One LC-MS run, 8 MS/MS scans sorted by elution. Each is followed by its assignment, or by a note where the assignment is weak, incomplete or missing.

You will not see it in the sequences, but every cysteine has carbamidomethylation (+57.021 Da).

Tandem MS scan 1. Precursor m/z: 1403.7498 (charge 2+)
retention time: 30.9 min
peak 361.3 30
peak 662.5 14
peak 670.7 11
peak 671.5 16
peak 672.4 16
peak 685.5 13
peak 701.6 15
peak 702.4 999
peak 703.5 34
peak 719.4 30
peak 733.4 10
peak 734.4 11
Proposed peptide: ISKEPFLYGQVLDNTGQPIRWEGR as its M+3 isotope - very low
Fragment matches:
mz,ion
702.4,b6
361.3,y3

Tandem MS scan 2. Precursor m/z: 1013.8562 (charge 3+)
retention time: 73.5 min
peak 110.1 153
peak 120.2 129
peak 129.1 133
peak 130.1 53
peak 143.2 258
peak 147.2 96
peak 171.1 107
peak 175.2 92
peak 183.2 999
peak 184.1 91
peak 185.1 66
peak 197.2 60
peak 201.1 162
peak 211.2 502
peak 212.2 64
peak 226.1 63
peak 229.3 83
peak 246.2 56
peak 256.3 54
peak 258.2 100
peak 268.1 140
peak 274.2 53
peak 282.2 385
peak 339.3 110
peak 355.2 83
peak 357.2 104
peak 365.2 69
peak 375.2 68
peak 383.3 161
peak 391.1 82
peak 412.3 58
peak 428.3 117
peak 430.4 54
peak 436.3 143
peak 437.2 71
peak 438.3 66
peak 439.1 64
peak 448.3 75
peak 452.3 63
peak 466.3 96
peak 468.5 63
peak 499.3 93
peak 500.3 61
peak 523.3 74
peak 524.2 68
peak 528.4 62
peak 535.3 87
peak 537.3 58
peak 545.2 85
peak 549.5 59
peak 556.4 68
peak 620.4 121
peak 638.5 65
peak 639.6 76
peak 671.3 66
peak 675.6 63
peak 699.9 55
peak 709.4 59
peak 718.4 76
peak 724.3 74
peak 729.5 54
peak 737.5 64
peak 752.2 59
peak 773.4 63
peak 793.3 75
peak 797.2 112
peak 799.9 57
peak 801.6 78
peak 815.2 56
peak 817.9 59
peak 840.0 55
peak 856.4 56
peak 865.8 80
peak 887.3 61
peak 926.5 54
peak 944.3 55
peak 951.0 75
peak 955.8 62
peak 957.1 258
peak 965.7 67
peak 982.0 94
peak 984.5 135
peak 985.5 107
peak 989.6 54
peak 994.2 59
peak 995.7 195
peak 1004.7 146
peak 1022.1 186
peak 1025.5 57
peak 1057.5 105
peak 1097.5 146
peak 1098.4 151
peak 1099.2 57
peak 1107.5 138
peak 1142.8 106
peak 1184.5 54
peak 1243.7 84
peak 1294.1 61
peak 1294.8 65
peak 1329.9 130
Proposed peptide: GIPIATTTAVALAEHHDKDLPYCFNRK as its M+1 isotope - high
Molecular formula: C135H212N38O40S | Share of listed intensity explained: 25% | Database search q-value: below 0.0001
Fragment matches:
mz,ion
1022.1,y16(2+)
110.1,imm H
1097.5,y8
268.1,b3
1107.5,y18(2+)
984.5,y7
129.1,y1-H2O
1329.9,y23(2+)
120.2,imm F
620.4,y14(3+)
797.2,y12(2+)
171.1,b2
985.5,y7 iso1
1142.8,y19(2+)
1057.5,y17(2+)
147.2,y1
535.3,b6-H2O
1243.7,y21(2+)
724.3,y5
965.7,y15(2+)
737.5,b8-H2O
452.3,b5
887.3,y6
1294.1,y22(2+)

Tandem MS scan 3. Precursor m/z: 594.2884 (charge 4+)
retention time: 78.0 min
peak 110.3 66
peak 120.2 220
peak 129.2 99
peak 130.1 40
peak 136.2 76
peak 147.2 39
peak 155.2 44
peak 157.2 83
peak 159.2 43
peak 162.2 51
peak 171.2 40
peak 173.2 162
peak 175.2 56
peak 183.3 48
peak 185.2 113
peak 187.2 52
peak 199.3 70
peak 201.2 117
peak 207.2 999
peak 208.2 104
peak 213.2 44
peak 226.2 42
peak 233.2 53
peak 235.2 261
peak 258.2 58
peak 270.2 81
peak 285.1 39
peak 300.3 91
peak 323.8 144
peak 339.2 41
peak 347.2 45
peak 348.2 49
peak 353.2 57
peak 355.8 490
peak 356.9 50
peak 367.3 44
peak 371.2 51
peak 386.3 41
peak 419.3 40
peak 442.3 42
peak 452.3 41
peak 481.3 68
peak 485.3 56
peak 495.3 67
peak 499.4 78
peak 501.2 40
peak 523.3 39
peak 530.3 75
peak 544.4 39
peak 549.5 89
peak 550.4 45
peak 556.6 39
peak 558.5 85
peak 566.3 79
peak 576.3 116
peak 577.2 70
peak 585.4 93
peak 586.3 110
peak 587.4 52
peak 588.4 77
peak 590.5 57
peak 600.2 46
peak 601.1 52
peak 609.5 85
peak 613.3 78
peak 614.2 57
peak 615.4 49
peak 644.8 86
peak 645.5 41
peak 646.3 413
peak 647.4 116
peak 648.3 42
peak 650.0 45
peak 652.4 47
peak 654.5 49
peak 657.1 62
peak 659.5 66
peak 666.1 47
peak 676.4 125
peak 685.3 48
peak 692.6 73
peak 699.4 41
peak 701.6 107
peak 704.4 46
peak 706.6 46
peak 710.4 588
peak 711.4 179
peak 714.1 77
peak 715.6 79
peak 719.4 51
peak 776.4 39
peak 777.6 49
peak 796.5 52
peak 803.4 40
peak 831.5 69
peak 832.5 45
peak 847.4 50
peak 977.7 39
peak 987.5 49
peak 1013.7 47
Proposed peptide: SFIADFTHFKPGDTVPQM[Oxidation]YR as its M+1 isotope - high
Molecular formula: C109H157N27O31S | Share of listed intensity explained: 41% | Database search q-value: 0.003
Fragment matches:
mz,ion
207.2,a2
710.4,y5
355.8,y5(2+)
646.3,b11(2+)
235.2,b2
120.2,imm F
711.4,y5 iso1
676.4,y17(3+)
157.2,y1-H2O
613.3,y4
136.2,imm Y
485.3,y3
175.2,y1
348.2,b3
419.3,b4

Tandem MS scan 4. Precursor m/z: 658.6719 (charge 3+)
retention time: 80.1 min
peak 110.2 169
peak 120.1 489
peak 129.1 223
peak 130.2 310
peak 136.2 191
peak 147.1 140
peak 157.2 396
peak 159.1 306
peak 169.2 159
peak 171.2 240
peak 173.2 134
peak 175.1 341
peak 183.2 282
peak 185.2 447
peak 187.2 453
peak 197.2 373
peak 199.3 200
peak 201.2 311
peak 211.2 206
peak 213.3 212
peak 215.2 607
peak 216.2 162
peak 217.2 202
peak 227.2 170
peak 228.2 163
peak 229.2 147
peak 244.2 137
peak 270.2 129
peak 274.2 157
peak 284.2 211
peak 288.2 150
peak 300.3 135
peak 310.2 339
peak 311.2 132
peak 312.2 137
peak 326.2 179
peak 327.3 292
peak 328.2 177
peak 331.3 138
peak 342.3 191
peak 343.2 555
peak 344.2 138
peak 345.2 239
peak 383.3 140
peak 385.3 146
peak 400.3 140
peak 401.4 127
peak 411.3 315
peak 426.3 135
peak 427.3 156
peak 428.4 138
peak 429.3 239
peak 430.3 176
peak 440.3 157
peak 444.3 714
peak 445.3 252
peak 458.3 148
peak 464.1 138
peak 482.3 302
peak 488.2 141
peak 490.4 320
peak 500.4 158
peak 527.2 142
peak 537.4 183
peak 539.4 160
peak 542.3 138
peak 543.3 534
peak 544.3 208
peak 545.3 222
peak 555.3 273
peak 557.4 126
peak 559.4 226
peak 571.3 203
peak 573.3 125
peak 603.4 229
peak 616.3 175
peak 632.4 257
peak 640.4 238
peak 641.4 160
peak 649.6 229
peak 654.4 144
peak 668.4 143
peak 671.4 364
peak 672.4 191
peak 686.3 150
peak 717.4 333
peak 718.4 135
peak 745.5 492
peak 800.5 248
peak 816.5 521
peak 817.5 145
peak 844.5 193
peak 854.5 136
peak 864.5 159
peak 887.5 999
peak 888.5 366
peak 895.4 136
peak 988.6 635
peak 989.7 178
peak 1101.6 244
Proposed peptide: EVENTLWTLSEQVTPAR as its M+1 isotope - high
Molecular formula: C86H137N23O30 | Share of listed intensity explained: 30% | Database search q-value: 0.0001
Fragment matches:
mz,ion
887.5,y8
444.3,y4
343.2,y3
543.3,y5
157.2,y1-H2O
888.5,y8 iso1
671.4,y6
175.1,y1
201.2,a2
159.1,imm W
445.3,y4 iso1
800.5,y7
1101.6,y10
545.3,a5
544.3,y5 iso1
211.2,b2-H2O
672.4,y6 iso1
326.2,y3-NH3
686.3,b6
654.4,y6-NH3
426.3,y4-H2O
573.3,b5

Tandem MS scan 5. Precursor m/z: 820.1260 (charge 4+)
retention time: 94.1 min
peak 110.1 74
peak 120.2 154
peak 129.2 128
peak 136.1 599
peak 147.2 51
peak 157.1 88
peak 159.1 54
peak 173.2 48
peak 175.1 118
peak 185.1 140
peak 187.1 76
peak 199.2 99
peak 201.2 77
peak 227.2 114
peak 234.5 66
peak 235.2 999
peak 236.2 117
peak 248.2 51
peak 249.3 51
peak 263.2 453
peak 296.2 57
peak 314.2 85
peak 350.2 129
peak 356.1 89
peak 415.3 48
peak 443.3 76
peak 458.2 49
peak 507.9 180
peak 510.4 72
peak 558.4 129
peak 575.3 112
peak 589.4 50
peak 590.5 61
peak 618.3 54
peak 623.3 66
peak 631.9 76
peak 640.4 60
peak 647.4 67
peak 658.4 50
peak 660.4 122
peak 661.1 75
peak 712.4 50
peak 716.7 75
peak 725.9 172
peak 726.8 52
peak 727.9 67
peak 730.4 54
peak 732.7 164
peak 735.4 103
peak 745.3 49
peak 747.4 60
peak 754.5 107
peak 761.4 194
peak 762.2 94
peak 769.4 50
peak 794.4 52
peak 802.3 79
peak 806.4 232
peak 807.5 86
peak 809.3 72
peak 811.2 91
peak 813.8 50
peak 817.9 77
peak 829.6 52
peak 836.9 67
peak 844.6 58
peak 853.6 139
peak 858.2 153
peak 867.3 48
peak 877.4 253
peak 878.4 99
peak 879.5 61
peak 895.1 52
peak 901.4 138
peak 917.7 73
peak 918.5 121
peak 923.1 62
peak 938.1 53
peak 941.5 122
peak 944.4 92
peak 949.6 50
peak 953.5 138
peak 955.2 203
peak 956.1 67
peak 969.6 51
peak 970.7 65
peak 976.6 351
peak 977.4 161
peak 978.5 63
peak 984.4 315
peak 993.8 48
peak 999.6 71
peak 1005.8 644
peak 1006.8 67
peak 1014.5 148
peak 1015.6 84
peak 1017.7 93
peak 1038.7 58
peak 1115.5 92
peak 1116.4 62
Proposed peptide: YVSPEEFDEM[Oxidation]KAEALAMGFTHAACGPFVR as its M+1 isotope - high
Molecular formula: C145H214N36O45S3 | Share of listed intensity explained: 53% | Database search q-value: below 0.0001
Fragment matches:
mz,ion
235.2,a2
1005.8,y27(3+)
136.1,imm Y
263.2,b2
976.6,y26(3+)
877.4,y8
806.4,y7
761.4,y14(2+)
507.9,y9(2+) or y14(3+)
725.9,y13(2+)
120.2,imm F
858.2,y23(3+)
1014.5,y9
853.6,y16(2+)
953.5,y18(2+)
901.4,y24(3+) or b24(3+)
350.2,b3
660.4,y12(2+)
175.1,y1
575.3,y5
735.4,y6
1017.7,y19(2+)
1115.5,y10
944.4,y25(3+) or y18-H2O(2+)
157.1,y1-H2O
807.5,y7 iso1
1015.6,y9 iso1
817.9,y15(2+)
110.1,imm H
1116.4,y10 iso1

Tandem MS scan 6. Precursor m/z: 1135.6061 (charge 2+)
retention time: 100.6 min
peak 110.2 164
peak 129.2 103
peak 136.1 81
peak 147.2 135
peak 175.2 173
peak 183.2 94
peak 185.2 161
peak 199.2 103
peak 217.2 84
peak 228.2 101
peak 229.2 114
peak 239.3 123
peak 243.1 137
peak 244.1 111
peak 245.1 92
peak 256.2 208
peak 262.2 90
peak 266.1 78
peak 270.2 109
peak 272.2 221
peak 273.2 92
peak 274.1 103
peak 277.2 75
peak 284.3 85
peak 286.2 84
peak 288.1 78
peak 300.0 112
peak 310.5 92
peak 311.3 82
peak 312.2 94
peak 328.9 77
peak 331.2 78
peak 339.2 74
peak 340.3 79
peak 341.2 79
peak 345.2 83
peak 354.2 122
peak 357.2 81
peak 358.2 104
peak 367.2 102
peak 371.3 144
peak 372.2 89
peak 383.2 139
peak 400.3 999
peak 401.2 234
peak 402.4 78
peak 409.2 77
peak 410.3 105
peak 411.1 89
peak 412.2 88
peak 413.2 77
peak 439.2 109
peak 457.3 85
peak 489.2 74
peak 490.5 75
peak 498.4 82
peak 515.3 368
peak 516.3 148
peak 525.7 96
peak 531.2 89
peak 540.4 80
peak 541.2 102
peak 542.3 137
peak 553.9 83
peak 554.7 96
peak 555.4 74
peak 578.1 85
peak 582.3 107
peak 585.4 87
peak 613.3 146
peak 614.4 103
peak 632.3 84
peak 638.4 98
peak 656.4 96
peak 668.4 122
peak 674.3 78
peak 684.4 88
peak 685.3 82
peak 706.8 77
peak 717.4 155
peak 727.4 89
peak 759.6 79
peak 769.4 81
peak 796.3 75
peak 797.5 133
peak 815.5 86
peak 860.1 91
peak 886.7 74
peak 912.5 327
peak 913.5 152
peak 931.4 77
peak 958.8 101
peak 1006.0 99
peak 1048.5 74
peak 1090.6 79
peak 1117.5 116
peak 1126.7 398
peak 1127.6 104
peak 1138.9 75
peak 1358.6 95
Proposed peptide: VRDIEALDELLATLSDDKPR as its M+1 isotope - high
Molecular formula: C97H165N27O35 | Share of listed intensity explained: 34% | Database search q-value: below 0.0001
Fragment matches:
mz,ion
400.3,y3
515.3,y4
912.5,b8
401.2,y3 iso1
272.2,y2
256.2,b2
175.2,y1
717.4,y6
516.3,y4 iso1
613.3,b5
371.3,b3
383.2,y3-NH3
797.5,b7
354.2,b3-NH3
228.2,a2
656.4,a6
684.4,b6
585.4,a5
769.4,a7
931.4,y8

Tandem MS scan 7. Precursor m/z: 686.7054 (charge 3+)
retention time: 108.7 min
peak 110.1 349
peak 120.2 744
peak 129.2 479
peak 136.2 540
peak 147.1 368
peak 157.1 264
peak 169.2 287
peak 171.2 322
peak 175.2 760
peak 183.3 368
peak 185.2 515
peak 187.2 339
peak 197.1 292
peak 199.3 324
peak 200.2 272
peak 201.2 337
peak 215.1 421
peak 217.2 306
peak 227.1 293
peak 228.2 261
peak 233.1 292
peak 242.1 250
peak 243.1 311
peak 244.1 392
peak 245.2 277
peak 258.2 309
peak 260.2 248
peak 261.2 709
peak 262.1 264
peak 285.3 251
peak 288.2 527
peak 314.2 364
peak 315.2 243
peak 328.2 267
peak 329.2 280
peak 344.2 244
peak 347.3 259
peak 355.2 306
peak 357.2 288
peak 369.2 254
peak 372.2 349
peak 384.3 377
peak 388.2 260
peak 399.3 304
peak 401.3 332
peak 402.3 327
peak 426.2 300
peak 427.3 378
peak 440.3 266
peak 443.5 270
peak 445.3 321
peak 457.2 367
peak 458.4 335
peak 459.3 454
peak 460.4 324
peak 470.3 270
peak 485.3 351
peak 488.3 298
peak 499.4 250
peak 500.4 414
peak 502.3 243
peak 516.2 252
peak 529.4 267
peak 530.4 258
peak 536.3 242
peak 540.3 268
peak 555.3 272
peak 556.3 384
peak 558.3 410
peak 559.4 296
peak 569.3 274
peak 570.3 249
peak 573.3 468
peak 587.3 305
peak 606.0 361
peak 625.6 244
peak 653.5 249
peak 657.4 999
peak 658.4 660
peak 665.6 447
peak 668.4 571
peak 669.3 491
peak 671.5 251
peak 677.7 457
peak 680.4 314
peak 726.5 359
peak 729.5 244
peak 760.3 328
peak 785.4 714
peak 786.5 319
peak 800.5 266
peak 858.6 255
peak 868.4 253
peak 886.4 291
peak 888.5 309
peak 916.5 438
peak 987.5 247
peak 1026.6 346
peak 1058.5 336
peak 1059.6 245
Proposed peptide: LNGSLACAVIAAMQGAQIIR as its M+1 isotope - high
Molecular formula: C87H153N27O26S2 | Share of listed intensity explained: 25% | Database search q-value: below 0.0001
Fragment matches:
mz,ion
657.4,y6
175.2,y1
785.4,y7
288.2,y2
916.5,y8
500.4,b10(2+)
556.3,b6
485.3,b5
372.2,b4
1058.5,y10
401.3,y3
786.5,y7 iso1
680.4,precursor-H2O(3+)
886.4,b9
329.2,y6(2+)
529.4,y4
157.1,y1-H2O
868.4,b9-H2O
671.5,y13(2+)
987.5,y9
1059.6,y10 iso1
729.5,b15(2+)

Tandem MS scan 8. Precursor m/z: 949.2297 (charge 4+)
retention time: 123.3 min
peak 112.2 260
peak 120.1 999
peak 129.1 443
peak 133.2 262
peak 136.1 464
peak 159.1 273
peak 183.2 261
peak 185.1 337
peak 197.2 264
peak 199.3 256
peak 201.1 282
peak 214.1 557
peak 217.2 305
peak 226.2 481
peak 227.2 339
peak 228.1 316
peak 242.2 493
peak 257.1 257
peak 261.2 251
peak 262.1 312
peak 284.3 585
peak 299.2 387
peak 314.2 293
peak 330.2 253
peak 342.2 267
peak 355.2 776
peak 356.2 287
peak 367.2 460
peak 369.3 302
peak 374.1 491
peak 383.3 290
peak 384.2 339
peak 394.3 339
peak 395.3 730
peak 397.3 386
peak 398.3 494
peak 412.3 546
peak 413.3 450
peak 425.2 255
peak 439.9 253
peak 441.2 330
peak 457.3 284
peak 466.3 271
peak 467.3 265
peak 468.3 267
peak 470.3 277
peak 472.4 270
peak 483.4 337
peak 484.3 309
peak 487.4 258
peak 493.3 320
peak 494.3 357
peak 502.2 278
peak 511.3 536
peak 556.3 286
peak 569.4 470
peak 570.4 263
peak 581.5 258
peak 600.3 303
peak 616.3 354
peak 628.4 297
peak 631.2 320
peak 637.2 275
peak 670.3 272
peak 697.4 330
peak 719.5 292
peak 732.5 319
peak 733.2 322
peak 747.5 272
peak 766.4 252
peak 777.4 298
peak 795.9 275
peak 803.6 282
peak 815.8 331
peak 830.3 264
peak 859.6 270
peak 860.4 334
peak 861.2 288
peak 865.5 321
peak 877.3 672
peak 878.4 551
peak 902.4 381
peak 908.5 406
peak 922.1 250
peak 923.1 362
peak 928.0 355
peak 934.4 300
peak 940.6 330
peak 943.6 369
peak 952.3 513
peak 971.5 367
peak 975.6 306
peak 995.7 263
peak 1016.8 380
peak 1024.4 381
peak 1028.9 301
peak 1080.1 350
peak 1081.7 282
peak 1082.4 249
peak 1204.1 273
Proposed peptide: QLGLVPQEFNFNPFETVQQIVVNQAGYYGVEHK as its M+1 isotope - fairly high; alternatively QLGLVPQEFNFN[Deamidated]PFETVQQIVVNQAGYYGVEHK - very low
A deamidated peptide is hard to tell from a heavier isotope of the unmodified one.
Molecular formula: C175H258N44O51 | Share of listed intensity explained: 24% | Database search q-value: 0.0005
Fragment matches under the best match:
mz,ion
120.1,imm F
284.3,y2
214.1,a2
412.3,b4
511.3,b5
952.3,y8
242.2,b2
569.4,y5
136.1,imm Y
129.1,y1-H2O
299.2,b3
394.3,b4-H2O
865.5,b8
493.3,b5-H2O
732.5,y6 or y13(2+)
934.4,y8-H2O
719.5,b7-NH3
1081.7,y19(2+)
1204.1,y21(2+)

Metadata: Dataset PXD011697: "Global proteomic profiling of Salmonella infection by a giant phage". The material is from Salmonella phage SPN3US. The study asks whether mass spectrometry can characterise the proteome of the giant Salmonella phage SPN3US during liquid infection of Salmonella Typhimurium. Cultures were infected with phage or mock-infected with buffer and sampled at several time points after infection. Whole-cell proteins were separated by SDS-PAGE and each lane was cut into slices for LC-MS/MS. Recorded for this sample: material: cells; medium: M9CA medium with glucose. The digest was prepared with trypsin. Run on Orbitrap Fusion Lumos. MS2 resolution: low (0.5 m/z tolerance).